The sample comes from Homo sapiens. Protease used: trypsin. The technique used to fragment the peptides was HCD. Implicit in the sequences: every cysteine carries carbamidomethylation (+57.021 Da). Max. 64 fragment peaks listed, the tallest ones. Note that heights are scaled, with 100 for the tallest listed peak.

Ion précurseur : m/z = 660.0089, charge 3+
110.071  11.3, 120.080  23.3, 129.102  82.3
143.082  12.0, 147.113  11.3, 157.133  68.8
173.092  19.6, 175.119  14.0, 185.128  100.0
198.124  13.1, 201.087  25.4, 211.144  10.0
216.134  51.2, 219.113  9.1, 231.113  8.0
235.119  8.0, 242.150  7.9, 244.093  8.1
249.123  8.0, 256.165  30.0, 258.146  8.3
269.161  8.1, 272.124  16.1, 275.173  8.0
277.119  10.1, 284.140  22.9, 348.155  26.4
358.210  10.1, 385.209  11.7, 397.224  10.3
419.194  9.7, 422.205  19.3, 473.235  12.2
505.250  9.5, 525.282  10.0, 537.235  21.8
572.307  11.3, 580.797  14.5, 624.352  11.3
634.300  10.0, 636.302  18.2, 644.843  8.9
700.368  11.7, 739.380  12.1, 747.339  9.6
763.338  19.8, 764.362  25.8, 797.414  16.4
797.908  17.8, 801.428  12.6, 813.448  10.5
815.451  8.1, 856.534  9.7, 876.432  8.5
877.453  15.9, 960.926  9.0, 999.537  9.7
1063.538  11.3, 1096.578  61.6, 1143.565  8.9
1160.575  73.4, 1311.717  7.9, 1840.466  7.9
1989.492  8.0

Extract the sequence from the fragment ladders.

The precursor appears at m/z 660.0089 with charge 3+; its neutral mass is 1977.005 Da.

We read the y series from the C-terminus, starting from water plus a proton (19.018):
y1 147.113: +128.095 = K
y2 275.173: +128.060 = Q
y3 422.205: +147.032 = M(+15.99)
y4 537.235: +115.030 = D
y5 636.302: +99.067 = V
y6 764.362: +128.060 = Q
y7 877.453: +113.091 = L/I
y8 1063.538: +186.085 = W
y9 1160.575: +97.037 = P
Final y -> MH+: 817.44 = unidentified residues

From the N-terminus, the b series, with one proton (1.007) as its origin:
b2 185.128: +184.121 = possibly A + L/I
b3 256.165: +71.037 = A
b4 385.209: +129.044 = E

From b 385.209, y 1160.575 and the neutral mass: 433.24 = unidentified residues

Together the steps give {184.121}AE{433.24}PWLQVDM[+15.9949]QK, with each open stretch written as its mass. Each L may be isoleucine.

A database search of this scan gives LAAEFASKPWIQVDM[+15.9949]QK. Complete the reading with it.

Gap 184.121 -> LA (184.121)
Gap 433.24 -> FASK (433.233)
The whole peptide comes to 1977.003 Da, against 1977.005 measured.

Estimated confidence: almost certain
Fragment matches: imm F 120.080; y1-H2O 129.102; int(AA) 143.082; y1 147.113; a2 157.133; int(AE-CO) 173.092; b2 185.128; int(SK-H2O) 198.124; int(AE) 201.087; int(SK) 216.134; int(FA) 219.113; int(IQ) 242.150; int(EF-CO) 249.123; b3 256.165; y2-NH3 258.146; int(AAE) 272.124; y2 275.173; int(EF) 277.119; int(PW) 284.140; int(AEF) 348.155; y3-CH4SO 358.210; b4 385.209; int(PWI) 397.224; int(AAEF) 419.194; y3 422.205; y4-CH4SO 473.235; int(PWIQ) 525.282; y4 537.235; y5-CH4SO 572.307; y9++ 580.797; int(PWIQV) 624.352; y5 636.302; y10++ 644.843; y6-CH4SO 700.368; int(PWIQVD) 739.380; y6-NH3 747.339; y6 764.362; y13++ 797.414; b8-NH3 801.428; y7-CH4SO 813.448; y7 877.453; y8 1063.538; y9-CH4SO 1096.578; y9-NH3 1143.565; y9 1160.575; y11-CH4SO 1311.717